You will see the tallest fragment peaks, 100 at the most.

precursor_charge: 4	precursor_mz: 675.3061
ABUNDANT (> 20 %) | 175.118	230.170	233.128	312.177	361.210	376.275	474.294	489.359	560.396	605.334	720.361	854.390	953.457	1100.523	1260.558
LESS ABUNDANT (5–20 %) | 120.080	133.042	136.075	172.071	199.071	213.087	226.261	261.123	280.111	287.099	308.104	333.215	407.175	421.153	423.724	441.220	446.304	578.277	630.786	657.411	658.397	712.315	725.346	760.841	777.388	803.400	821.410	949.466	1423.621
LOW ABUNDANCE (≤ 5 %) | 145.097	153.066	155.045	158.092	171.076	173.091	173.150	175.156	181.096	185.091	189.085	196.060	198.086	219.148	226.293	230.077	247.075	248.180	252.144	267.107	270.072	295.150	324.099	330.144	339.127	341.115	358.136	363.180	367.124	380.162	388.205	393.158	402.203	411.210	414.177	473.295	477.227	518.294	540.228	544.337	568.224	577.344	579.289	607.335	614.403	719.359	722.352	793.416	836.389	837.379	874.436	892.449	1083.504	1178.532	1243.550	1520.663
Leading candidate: [TMT6plex]-MIMDTAGNDPYC[Carbamidomethyl]FVEFHEHR
Certainty: 99%
Lower-ranked matches: nothing close
Formula: C115[13C]4H173N30[15N]O35S3
Precursor error: -0.9 ppm
Bonds covered: 18 of 19
Protein's organism: Homo sapiens
Residues whose order the peaks leave open: N8-D9
Annotated peaks:
imm. F: 120.080
imm. C(cam): 133.042
imm. Y: 136.075
TA-28 internal: 145.097
y1-17: 158.092
GN internal: 172.071
TA internal: 173.091
y1: 175.118
DP-28 internal: 185.091
DP internal: 213.087
ND internal: 230.077
cleaved tag: 230.170
PY-28 internal: 233.128
MD internal: 247.075
PY internal: 261.123
HE internal: 267.107
C[Carbamidomethyl]F-28 internal: 280.111
GND internal: 287.099
y2-17: 295.150
C[Carbamidomethyl]F internal: 308.104
y2: 312.177
YC[Carbamidomethyl] internal: 324.099
a1: 333.215
AGND internal: 358.136
b1: 361.210
y5^2+: 363.180
C[Carbamidomethyl]FV internal: 407.175
EFH internal: 414.177
PYC[Carbamidomethyl] internal: 421.153
y3: 441.220
a2: 446.304
b2: 474.294
y7^2+: 477.227
PYC[Carbamidomethyl]F internal: 568.224
a3: 577.344
y4: 578.277
b3: 605.334
y9^2+: 630.786
y10^2+: 712.315
b4: 720.361
y5: 725.346
y11^2+: 760.841
a5: 793.416
b5-18: 803.400
b5: 821.410
y6: 854.390
b6-18: 874.436
b6: 892.449
b7: 949.466
y7: 953.457
y8-17: 1083.504
y8: 1100.523
b9: 1178.532
y9: 1260.558
y10: 1423.621
y11: 1520.663

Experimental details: The sample was taken from Homo sapiens. Sample conditions: strain: SaOS-2; material: osteosarcoma cells; tmt mix: MST4 overexpression and empty vector control, three replicates each. The protease used was trypsin. Fragmentation was carried out by HCD, with Orbitrap Fusion as the instrument.